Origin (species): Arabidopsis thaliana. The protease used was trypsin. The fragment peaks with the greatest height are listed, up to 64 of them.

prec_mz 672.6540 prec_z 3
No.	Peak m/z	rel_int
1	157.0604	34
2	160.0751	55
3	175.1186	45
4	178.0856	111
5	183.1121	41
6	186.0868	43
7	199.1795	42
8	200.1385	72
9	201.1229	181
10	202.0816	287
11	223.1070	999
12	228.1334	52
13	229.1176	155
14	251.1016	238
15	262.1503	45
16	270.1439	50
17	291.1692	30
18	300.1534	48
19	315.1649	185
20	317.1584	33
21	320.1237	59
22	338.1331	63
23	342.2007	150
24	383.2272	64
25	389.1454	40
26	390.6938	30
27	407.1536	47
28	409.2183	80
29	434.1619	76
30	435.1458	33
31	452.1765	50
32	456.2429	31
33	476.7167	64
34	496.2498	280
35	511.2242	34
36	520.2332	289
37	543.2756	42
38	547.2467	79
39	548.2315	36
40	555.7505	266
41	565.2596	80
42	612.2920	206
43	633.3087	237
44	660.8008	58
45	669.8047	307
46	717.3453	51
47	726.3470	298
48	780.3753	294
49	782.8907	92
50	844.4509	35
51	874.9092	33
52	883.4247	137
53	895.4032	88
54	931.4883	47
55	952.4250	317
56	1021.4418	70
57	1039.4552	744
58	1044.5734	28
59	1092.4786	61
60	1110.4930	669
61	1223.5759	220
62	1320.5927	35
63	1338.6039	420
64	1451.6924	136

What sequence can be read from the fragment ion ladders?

The precursor m/z of 672.6540 at charge 3+ translates to a neutral mass of 2014.940 Da.

We read the y series from the C-terminus, starting from water plus a proton (19.018):
y1 175.1186: +156.1008 = R
y2 262.1503: +87.0317 = S
y3 409.2183: +147.0680 = F
y4 496.2498: +87.0315 = S
y5 633.3087: +137.0589 = H
y6 780.3753: +147.0666 = F
y7 895.4032: +115.0279 = maybe D
y8 952.4250: +57.0218 = G
y9 1039.4552: +87.0302 = S
y10 1110.4930: +71.0378 = A
y11 1223.5759: +113.0829 = L/I
y12 1338.6039: +115.0280 = D
y13 1451.6924: +113.0885 = L/I
The gap from the last y ion to the whole peptide (MH+) is 564.26, which corresponds to residues left unassigned

b series, reading in from the N-terminus, initial value a proton (1.007):
b2 251.1016: +250.0943 = a gap that fits C + F, or S + Y (order open)
b3 338.1331: +87.0315 = S
b4 452.1765: +114.0434 = N
b5 565.2596: +113.0831 = L/I

Reading, N- to C-terminus: <250.0943>SNLLDLASG<115.0279>FHSFSR (unresolved stretches are given as masses). L = Leu or Ile.

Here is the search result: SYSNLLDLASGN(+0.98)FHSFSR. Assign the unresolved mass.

250.0943 = SY (calculated 250.095)
115.0279 = N(+0.98) (calculated 115.027)
Whole peptide: calculated 2014.938 Da, measured 2014.940.

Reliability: firm
What each peak is:
223.1070  a2
1039.4552  y9
1110.4930  y10
1338.6039  y12
952.4250  y8
669.8047  y12(2+)
726.3470  y13(2+)
780.3753  y6
520.2332  y9(2+)
202.0816  int(SN)
496.2498  y4
555.7505  y10(2+)
251.1016  b2
633.3087  y5
1223.5759  y11
612.2920  y11(2+)
315.1649  int(SNL)
201.1229  int(LD-CO)
229.1176  int(LD)
342.2007  int(LLD)
883.4247  y16(2+)
1451.6924  y13
782.8907  y14(2+)
895.4032  y7
409.2183  y3
565.2596  b5
547.2467  b5-H2O
434.1619  b4-H2O
200.1385  int(NL-CO)
1021.4418  y9-H2O
476.7167  y8(2+)
338.1331  b3
1092.4786  y10-H2O
320.1237  b3-H2O
660.8008  y12-H2O(2+)
228.1334  int(NL)
717.3453  y13-H2O(2+)
452.1765  b4
300.1534  int(DLA)
407.1536  int(SGN(+0.98)F)
175.1186  y1
262.1503  y2
548.2315  b5-NH3
1320.5927  y12-H2O
511.2242  y9-H2O(2+)
435.1458  b4-NH3
317.1584  y5(2+)
874.9092  y16-NH3(2+)
456.2429  int(NLLD)
390.6938  y6(2+)